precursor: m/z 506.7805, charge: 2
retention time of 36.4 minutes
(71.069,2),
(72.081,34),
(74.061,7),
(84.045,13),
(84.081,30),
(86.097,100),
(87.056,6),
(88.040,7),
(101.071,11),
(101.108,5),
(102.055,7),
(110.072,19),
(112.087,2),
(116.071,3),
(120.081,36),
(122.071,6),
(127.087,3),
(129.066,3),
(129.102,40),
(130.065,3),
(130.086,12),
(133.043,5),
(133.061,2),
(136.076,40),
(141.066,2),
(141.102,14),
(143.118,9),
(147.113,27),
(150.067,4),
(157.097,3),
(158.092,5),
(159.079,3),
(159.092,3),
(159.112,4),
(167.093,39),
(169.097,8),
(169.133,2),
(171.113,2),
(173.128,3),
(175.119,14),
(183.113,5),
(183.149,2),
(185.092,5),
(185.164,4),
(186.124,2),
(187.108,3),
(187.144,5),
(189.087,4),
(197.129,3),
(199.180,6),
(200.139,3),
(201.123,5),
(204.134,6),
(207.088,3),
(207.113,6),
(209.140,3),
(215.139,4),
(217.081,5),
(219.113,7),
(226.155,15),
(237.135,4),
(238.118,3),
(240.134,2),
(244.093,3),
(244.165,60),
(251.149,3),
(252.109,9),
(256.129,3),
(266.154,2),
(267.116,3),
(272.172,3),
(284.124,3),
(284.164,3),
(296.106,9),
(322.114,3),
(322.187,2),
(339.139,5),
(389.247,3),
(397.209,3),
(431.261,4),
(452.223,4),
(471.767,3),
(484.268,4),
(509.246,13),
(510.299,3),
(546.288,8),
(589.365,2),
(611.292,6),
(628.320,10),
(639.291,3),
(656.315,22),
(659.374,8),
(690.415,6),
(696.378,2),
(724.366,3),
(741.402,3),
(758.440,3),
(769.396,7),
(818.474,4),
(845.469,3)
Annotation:
147.113: y1 +K
244.165: y2 +P
818.474: y8
252.109: b2 +[Carbamidomethyl]-HG
339.139: b3 +S
452.223: b4 +L
509.246: b5 +G
656.315: b6 +F
769.396: b7 +L
129.102: y1-18
130.086: y1-17
226.155: y2-18
167.093: a1
628.320: a6
741.402: a7
143.118: LG-28 internal
171.113: LG internal
173.128: SL-28 internal
183.113: SL-18 internal
201.123: SL internal
431.261: LGFL internal
84.081: imm. K-17
86.097: imm. L/I
101.108: imm. K
110.072: imm. H
120.081: imm. F
Assignment: [Carbamidomethyl]-HGSLGFLPK
Assignment confidence: uncertain
Also possible: H[Carbamidomethyl]GSLGFLPK [uncertain]
These differ only in where the modification sits.
Source protein: 60S ribosomal protein L3 (PHATR_13361, B5Y405); Taxon: Phaeodactylum tricornutum

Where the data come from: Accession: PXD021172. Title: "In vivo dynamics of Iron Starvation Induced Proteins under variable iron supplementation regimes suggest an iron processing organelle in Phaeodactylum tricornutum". This one is from Phaeodactylum tricornutum. Sample conditions: material: cells. Protease used: trypsin. Data acquired on Q Exactive Plus.